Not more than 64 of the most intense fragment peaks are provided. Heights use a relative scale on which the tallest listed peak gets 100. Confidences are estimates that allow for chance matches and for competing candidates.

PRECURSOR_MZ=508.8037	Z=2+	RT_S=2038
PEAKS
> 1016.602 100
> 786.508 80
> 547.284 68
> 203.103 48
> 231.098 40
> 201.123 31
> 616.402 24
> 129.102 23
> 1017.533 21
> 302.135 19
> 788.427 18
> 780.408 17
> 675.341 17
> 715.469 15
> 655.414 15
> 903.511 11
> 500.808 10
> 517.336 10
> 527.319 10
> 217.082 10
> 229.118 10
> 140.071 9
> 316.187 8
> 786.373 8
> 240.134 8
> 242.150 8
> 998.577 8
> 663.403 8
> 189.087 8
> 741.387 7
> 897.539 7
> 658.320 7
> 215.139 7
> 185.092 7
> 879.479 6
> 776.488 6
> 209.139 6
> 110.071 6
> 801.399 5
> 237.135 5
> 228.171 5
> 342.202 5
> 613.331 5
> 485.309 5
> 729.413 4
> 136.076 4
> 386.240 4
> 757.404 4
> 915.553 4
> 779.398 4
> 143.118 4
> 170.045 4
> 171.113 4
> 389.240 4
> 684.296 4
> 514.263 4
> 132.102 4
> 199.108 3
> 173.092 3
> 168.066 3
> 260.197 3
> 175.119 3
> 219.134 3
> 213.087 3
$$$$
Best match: TEAVVKEKL (99%)
Mods: none | Elemental formula: C45H81N11O15 | Calculated monoisotopic mass: 1015.5914 Da | Precursor error: +1.5 ppm | Intensity explained: 46% | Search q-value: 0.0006 | Protein: Spectrin beta chain, non-erythrocytic 1 (SPTBN1, Q01082) | Species: Homo sapiens | Neutral mass: 1015.593 Da
Peak identities: {"y(1)": 132.102, "a(2)": 203.103, "b(2)-H2O": 213.087, "b(2)": 231.098, "y(2)": 260.197, "b(3)": 302.135, "internal KEK": 386.240, "y(3)": 389.240, "internal VKEK": 485.309, "y(4)": 517.336, "y(5)": 616.402, "y(6)": 715.469, "a(7)": 729.413, "b(7)": 757.404, "y(7)": 786.508, "y(8)-H2O": 897.539, "y(8)": 915.553, "parent": 1016.602}

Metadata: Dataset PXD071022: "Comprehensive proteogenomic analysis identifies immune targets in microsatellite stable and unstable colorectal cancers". The sample analysed here came from Homo sapiens. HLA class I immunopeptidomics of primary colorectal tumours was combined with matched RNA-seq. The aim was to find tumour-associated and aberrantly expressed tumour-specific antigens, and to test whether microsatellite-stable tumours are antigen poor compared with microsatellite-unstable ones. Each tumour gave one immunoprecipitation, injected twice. Conditions of this sample: material: primary tumor tissue (colon); clinical group: colorectal adenocarcinoma; extract: HLA class I peptides (W6/32 immunoprecipitation). The analysis was done without digesting the sample with a protease. Instrument of acquisition: Orbitrap Ascend.